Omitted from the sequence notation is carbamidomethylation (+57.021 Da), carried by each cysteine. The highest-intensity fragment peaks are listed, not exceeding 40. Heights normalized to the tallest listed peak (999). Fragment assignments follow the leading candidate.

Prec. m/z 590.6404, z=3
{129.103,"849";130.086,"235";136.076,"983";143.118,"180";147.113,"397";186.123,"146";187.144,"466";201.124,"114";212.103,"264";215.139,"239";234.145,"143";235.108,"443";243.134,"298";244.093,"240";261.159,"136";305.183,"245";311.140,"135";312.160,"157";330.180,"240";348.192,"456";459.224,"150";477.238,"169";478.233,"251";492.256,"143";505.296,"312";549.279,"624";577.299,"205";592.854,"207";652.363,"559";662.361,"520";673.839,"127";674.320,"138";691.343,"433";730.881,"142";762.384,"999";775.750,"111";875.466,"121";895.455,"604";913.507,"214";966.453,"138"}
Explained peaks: y1 +K 147.113 | y2 +S 234.145 | y3 +A 305.183 | y5 +SI 505.296 | y6 +F 652.363 | y8 +DQ 895.455 | b4 478.233 | b5 +V 577.299 | b6 +N 691.343 | b7 +A 762.384 | b8 +L 875.466 | y1-H2O 129.103 | y1-NH3 130.086 | y4-NH3++ 201.124 | b6-NH3 674.320 | internal-FSI-H2O 330.180 | internal-FSI 348.192
First choice: KSDFVNALDQFSIASK - 99%
PTMs: none; Bonds covered: 10 of 15; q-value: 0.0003; Protein match: Tetratricopeptide repeat protein (SAMN05444388_102435, A0A1M5J9F8); Species: Flavobacterium johnsoniae; Precursor neutral mass: 1768.899 Da; Order taken from the database: K1-F4, D9-Q10, S12-I13

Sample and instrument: The sample comes from Flavobacterium johnsoniae. Sample details: strain: CJ1827 (streptomycin-resistant derivative of ATCC 17061); material: cell lysate; medium: Casitone Yeast Extract (CYE); extract: anti-GFP co-immunoprecipitation after DSSO cross-linking. The sample was digested using trypsin. Instrument | Q Exactive Plus. Where isotope peaks gave a fragment's charge, it was converted to its singly charged m/z.